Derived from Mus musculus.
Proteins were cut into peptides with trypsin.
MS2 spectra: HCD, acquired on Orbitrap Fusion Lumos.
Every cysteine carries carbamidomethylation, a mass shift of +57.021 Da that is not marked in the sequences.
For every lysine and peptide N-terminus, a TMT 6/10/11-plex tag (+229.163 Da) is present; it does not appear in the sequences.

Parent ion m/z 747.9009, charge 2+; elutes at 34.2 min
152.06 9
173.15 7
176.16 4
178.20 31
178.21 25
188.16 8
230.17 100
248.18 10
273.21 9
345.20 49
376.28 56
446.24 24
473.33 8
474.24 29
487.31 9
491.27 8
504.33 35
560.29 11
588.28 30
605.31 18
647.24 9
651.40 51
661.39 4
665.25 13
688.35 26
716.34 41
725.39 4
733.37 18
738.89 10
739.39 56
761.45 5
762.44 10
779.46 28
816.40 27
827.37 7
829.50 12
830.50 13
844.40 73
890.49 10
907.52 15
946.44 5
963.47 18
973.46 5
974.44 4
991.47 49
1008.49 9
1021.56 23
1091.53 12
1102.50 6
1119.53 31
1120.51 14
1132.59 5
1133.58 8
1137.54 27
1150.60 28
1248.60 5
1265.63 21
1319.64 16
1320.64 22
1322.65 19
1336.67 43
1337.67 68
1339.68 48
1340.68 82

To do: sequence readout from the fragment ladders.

With a charge of 2+, the precursor at m/z 747.9009 amounts to 1493.787 Da as a neutral molecule.

For the y series, read from the C-terminus and start from water plus a proton (19.018):
y1 376.28: +357.26 = K(+229.16)
y2 504.33: +128.05 = Q
y3 651.40: +147.07 = F
y4 779.46: +128.06 = Q
y5 907.52: +128.06 = Q
y6 1021.56: +114.04 = N
y7 1150.60: +129.04 = E
The whole peptide (MH+) lies 344.19 above the last y ion, matching D with the terminal +229.16

b series read N-terminus first; origin at a proton (1.007):
b1 345.20: +344.19 = D with the terminal +229.16
b2 474.24: +129.04 = E
b3 588.28: +114.04 = N
b4 716.34: +128.06 = Q
b5 844.40: +128.06 = Q
b6 991.47: +147.07 = F
b7 1119.53: +128.06 = Q
From the final b ion to the whole peptide (MH+ minus water): 357.25 = K(+229.16)

The peptide matched here is DENQQFQK; its mass is calculated as 1493.788 Da.

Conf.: 0.99
Assignments: 230.17 -> intact tag, 345.20 -> b1, 376.28 -> y1, 446.24 -> a2, 474.24 -> b2, 487.31 -> y2-NH3, 504.33 -> y2, 560.29 -> a3, 588.28 -> b3, 651.40 -> y3, 688.35 -> a4, 716.34 -> b4, 738.89 -> prec-H2O++, 739.39 -> prec-NH3++, 761.45 -> y4-H2O, 762.44 -> y4-NH3, 779.46 -> y4, 816.40 -> a5, 827.37 -> b5-NH3, 844.40 -> b5, 890.49 -> y5-NH3, 907.52 -> y5, 963.47 -> a6, 973.46 -> b6-H2O, 974.44 -> b6-NH3, 991.47 -> b6, 1021.56 -> y6, 1091.53 -> a7, 1102.50 -> b7-NH3, 1119.53 -> b7, 1132.59 -> y7-H2O, 1133.58 -> y7-NH3, 1150.60 -> y7